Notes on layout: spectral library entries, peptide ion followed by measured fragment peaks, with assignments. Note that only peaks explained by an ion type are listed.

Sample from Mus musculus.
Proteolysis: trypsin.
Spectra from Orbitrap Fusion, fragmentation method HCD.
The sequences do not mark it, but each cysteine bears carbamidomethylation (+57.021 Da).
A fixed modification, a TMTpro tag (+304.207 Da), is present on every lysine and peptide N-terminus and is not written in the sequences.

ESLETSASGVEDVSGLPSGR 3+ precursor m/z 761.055
175.119 19 y1
305.216 23 cleaved tag
399.198 20 y4-NH3
416.227 100 y4
434.258 15 b1
521.289 15 b2
586.332 48 y6
616.367 17 b3-H2O
634.375 50 b3
673.365 74 y7
763.418 76 b4
772.434 49 y8
846.457 16 b5-H2O
864.465 18 b5
887.460 53 y9
951.500 27 b6
1016.503 63 y10
1109.563 28 b8
1166.591 22 b9
1172.597 18 y12
Chance of being right: 99%